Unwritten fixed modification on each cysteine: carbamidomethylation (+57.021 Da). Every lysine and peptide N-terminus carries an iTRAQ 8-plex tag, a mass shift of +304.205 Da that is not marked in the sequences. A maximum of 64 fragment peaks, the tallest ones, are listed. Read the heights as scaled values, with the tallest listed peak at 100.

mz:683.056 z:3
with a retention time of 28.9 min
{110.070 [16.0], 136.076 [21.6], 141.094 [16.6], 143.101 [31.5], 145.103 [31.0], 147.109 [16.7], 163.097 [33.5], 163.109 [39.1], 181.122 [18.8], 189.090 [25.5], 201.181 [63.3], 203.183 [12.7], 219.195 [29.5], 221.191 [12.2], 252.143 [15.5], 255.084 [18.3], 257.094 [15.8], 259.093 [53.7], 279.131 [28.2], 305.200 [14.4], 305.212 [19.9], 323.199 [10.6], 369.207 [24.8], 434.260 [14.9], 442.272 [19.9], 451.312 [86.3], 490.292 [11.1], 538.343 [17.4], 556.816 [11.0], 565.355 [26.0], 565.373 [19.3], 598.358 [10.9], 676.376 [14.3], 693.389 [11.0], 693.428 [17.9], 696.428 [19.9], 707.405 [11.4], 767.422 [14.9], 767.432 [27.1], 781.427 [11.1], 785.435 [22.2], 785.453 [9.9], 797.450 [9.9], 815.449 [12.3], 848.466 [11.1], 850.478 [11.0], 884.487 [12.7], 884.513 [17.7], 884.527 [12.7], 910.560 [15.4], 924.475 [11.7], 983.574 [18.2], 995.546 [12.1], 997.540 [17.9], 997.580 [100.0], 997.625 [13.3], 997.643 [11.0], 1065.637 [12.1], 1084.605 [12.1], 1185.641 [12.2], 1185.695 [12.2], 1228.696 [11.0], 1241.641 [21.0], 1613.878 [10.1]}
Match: HLETVVEELQNK, almost certain
Modified residues: only the fixed ones
Bond coverage: 8 of 11
Order not fixed by the main ion series: L2-T4, E8-L9
Peak assignments:
110.070 imm H
305.212 cleaved tag
442.272 b1
451.312 y1
556.816 b7²⁺
565.355 y2
693.428 y3
767.432 b4-H2O
785.453 b4
884.513 b5
983.574 b6

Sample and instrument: The sample derives from Arachis hypogaea. Recorded for this sample: run type: fraction series; material: shell; extract: high-pH reversed-phase peptide fraction; itraq channels: mixed treatment conditions. The proteins had been digested by trypsin. Analysis was carried out on TripleTOF 5600.